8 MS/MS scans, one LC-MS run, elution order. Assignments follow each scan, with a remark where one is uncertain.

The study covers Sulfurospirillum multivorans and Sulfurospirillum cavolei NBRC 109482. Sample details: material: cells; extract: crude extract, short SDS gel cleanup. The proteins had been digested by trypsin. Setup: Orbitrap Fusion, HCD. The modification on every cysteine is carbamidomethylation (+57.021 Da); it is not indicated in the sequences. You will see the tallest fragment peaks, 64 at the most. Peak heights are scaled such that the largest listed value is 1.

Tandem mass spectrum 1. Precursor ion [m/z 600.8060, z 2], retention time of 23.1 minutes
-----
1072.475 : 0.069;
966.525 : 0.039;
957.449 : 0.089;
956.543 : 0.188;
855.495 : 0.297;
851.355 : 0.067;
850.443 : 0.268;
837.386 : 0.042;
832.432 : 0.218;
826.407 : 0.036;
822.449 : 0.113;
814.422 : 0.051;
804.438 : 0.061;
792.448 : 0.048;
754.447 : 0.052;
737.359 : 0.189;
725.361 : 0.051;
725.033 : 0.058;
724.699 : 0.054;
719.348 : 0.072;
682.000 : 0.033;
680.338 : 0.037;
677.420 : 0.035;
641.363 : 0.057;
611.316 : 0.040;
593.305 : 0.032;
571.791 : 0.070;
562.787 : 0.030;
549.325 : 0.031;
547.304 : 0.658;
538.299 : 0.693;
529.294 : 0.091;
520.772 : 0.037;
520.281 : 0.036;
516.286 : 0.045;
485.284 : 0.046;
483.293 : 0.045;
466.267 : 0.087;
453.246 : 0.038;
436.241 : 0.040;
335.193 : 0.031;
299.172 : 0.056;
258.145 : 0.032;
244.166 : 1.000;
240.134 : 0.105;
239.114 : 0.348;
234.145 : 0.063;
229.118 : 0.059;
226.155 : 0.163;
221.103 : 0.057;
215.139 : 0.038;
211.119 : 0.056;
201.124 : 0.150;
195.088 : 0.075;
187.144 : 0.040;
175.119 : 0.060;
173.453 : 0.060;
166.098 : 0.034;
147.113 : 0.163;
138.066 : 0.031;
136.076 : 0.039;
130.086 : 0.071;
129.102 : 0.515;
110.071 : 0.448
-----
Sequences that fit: no peptide assigned

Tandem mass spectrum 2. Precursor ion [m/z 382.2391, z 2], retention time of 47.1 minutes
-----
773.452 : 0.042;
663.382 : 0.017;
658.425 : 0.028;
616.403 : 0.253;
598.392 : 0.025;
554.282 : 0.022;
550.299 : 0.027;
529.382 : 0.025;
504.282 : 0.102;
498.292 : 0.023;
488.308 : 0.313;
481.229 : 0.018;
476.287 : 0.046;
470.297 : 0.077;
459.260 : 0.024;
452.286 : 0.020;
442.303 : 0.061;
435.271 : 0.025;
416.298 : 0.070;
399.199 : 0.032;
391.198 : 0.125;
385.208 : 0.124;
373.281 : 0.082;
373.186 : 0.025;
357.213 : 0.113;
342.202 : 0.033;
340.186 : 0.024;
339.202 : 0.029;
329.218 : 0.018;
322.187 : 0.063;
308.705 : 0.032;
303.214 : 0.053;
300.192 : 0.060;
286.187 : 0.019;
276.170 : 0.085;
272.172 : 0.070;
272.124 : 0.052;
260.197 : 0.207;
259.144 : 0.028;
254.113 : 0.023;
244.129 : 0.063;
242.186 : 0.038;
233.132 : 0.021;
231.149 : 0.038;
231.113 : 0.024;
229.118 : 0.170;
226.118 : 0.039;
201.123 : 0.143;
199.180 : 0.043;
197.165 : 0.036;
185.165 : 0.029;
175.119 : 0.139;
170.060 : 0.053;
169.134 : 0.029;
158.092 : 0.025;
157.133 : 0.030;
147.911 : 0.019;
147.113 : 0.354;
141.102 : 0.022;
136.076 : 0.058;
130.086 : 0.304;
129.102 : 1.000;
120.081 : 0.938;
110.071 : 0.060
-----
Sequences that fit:
- LGSVLFK | low
- GSVFILK | very low
Annotation, assuming the first:
y(1)-H2O	129.102
Imm-F	120.081
y(1)	147.113
y(1)-NH3	130.086
b(4)	357.213
y(2)-H2O	276.170
b(5)	470.297
int(GSV)	244.129
a(5)	442.303
int(SVL)	300.192
int(GSV-H2O)	226.118
b(4)-H2O	339.202
b(5)-H2O	452.286
a(4)	329.218

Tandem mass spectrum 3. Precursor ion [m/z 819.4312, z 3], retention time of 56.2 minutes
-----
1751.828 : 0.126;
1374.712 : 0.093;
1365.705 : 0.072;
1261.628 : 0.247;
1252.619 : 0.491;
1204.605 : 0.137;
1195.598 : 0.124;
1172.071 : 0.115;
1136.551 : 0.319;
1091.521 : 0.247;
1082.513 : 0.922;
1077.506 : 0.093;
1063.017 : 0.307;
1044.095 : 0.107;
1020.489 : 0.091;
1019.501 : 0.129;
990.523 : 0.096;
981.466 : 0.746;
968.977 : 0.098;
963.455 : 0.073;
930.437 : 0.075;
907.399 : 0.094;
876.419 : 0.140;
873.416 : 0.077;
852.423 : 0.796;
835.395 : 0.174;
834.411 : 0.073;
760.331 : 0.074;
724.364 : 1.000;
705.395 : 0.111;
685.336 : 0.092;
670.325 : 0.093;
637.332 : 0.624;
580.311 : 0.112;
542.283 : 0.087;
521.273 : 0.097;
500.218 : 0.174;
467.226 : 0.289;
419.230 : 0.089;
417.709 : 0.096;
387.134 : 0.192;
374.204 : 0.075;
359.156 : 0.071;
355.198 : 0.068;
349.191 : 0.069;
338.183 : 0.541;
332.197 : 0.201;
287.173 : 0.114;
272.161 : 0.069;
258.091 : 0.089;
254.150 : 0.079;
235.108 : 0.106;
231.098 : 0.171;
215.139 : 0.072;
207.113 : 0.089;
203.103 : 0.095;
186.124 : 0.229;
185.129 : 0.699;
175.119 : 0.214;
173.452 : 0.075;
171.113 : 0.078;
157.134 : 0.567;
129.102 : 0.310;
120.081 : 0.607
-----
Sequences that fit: no peptide assigned

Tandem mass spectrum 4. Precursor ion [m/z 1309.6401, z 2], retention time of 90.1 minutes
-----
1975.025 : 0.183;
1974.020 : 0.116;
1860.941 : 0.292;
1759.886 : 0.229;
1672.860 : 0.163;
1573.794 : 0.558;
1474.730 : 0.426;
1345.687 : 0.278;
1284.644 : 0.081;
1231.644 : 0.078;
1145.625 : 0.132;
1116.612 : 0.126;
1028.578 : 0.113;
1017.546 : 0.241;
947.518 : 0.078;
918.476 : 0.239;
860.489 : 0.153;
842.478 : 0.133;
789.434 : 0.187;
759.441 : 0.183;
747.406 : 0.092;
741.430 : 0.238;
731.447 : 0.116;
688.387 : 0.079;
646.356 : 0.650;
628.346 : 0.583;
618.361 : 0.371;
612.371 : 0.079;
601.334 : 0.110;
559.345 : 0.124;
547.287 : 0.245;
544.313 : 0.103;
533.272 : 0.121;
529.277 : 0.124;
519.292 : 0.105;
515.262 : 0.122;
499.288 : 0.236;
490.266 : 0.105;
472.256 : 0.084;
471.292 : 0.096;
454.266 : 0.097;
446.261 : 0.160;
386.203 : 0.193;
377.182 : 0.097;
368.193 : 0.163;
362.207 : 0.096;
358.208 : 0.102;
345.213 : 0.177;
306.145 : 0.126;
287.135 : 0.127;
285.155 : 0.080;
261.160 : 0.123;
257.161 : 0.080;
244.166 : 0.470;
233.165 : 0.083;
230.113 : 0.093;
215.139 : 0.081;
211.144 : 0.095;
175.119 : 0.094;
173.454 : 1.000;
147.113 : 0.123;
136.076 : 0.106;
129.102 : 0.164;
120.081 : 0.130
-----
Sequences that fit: none found

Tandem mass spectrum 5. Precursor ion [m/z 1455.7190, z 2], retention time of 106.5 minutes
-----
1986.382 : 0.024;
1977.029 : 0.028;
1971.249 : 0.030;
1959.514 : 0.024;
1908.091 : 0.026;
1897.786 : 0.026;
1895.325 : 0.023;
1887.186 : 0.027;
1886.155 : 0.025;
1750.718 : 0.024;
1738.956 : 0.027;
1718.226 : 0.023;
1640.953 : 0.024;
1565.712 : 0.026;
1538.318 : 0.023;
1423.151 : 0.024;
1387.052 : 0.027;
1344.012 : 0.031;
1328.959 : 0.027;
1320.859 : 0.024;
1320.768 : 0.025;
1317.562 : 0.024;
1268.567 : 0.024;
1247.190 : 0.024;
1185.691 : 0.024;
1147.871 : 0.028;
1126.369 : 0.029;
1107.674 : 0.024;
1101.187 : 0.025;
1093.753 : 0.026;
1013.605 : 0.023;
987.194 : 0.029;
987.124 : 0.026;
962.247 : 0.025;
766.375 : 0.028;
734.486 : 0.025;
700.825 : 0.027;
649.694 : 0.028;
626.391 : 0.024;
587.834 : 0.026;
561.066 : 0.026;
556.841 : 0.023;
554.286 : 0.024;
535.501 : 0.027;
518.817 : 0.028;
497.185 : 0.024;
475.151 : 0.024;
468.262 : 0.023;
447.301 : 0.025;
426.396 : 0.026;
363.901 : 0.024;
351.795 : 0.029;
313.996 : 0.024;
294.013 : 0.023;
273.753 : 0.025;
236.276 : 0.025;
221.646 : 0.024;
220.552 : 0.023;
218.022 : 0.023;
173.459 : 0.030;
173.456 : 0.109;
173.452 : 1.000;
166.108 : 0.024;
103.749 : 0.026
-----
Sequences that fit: unassigned

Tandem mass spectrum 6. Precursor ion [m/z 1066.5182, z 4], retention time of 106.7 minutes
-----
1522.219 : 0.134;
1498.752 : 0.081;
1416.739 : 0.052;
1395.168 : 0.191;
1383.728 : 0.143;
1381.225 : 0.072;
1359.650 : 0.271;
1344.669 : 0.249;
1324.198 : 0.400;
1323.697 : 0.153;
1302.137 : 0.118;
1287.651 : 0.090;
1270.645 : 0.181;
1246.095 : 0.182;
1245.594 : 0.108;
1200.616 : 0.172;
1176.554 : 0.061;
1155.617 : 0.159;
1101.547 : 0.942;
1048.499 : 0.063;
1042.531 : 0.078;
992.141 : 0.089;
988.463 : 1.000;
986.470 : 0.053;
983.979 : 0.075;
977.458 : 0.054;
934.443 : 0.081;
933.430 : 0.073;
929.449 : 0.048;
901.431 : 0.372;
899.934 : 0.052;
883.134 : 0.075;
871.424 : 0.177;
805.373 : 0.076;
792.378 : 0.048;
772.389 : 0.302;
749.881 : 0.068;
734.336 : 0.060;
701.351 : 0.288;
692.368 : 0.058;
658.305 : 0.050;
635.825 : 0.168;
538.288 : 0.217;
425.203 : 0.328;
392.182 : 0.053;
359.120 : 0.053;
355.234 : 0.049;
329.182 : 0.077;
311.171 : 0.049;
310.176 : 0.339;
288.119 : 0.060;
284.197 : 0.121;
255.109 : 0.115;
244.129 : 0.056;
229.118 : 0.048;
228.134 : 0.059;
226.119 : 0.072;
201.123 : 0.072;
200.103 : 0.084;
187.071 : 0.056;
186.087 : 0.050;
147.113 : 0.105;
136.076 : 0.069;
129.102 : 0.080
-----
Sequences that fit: unidentified

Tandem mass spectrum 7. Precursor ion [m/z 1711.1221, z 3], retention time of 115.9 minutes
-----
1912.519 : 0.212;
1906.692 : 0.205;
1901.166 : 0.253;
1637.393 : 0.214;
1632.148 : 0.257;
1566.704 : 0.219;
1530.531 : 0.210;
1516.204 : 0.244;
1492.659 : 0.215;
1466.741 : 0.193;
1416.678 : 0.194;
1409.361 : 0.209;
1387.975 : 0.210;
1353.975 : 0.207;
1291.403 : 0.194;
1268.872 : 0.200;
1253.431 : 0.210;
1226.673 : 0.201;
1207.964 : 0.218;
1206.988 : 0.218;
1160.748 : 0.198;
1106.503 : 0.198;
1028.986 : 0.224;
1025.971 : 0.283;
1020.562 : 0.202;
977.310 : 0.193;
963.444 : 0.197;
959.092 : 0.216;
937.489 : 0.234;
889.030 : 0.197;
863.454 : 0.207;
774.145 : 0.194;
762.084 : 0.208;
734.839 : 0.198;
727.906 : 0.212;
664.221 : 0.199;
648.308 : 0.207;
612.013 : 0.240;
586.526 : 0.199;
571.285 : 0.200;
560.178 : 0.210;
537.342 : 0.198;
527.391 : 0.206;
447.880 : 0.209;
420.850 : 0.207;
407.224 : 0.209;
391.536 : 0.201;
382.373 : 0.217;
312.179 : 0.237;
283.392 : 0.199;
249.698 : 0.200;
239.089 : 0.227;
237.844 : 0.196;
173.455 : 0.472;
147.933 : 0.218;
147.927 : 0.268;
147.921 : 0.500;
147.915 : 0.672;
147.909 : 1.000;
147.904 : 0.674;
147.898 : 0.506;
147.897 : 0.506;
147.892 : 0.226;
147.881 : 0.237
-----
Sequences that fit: no reliable match

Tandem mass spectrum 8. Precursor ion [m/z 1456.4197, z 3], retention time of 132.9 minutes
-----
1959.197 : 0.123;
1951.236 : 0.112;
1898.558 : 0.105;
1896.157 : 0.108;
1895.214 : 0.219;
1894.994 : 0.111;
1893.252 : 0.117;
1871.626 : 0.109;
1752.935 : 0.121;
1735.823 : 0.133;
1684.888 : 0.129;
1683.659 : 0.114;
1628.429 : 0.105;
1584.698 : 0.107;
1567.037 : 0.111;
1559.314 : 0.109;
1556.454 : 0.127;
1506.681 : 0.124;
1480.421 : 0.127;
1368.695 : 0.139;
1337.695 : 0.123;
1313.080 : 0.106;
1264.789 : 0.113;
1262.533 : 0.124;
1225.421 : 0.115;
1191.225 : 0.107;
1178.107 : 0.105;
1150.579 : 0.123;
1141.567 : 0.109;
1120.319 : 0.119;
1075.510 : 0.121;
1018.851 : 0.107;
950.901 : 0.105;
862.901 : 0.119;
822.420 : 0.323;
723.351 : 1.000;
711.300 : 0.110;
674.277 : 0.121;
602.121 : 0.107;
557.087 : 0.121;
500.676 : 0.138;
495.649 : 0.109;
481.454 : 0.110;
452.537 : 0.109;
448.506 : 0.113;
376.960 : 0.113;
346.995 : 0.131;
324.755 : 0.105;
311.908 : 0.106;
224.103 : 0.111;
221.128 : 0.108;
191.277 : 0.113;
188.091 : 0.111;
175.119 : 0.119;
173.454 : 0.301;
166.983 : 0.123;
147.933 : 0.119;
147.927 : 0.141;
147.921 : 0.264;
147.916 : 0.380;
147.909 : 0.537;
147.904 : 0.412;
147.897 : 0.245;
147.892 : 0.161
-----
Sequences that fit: none found